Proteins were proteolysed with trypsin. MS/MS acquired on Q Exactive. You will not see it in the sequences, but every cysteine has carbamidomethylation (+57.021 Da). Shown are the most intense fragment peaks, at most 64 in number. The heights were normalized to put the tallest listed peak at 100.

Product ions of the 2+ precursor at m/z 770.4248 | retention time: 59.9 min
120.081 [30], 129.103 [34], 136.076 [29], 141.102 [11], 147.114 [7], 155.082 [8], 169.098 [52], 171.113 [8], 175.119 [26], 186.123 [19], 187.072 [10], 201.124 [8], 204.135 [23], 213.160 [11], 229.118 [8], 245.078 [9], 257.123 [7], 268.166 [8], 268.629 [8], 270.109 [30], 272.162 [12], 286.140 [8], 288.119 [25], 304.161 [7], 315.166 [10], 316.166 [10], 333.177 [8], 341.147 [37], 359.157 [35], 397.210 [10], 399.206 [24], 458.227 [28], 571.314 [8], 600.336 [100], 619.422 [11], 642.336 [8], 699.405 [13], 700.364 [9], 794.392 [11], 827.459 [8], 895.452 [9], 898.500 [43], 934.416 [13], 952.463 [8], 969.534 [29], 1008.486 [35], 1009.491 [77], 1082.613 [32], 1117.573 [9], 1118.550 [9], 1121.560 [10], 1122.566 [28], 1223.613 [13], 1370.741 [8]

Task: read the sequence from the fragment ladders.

Precursor (2+) at m/z 770.4248: neutral mass 1538.835 Da.

Beginning at water plus a proton (19.018), read the y ions from the C-terminus:
y1 147.114: +128.096 = K
y2 204.135: +57.021 = G
y3 333.177: +129.042 = E
y ion 600.336: +267.159 = a gap that this step does not resolve
y ion 699.405: +99.069 = V
y ion 827.459: +128.054 = Q
y ion 898.500: +71.041 = A
y ion 969.534: +71.034 = A
y ion 1082.613: +113.079 = L/I
From the final y ion to the whole peptide (MH+): 457.23 = a gap that this step does not resolve

b ions in order from the N-terminus, measured from a proton (1.007):
b ion 187.072: +186.065 = a gap, perhaps W, or A + D, or E + G
b ion 288.119: +101.047 = T
b ion 359.157: +71.038 = A
b ion 458.227: +99.070 = V
b ion 571.314: +113.087 = L/I
b ion 642.336: +71.022 = A

These singly charged ions give only part of the sequence: [gap 186.065]TAVLAAQV[gap 267.159]EGK. Leu and Ile weigh the same, so both are written L.

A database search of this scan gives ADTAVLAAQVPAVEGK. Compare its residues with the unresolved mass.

186.065: AD, 186.064 by calculation
267.159: PAV, 267.158 by calculation
Calculated mass 1538.830 Da; observed 1538.835 Da.

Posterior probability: 0.99
Ion assignments: 129.103 is y1-H2O, 141.102 is int PA-CO, 147.114 is y1, 169.098 is int PA, 171.113 is int AV, 186.123 is y2-H2O, 187.072 is b2, 201.124 is int VE-CO, 204.135 is y2, 213.160 is int VL, 229.118 is int VE, 268.166 is int VPA, 270.109 is b3-H2O, 272.162 is int TAV, 286.140 is int VEG, 288.119 is b3, 315.166 is y3-H2O, 333.177 is y3, 341.147 is b4-H2O, 359.157 is b4, 397.210 is int PAVE, 458.227 is b5, 571.314 is b6, 600.336 is y6, 642.336 is b7, 699.405 is y7, 827.459 is y8, 898.500 is y9, 969.534 is y10, 1082.613 is y11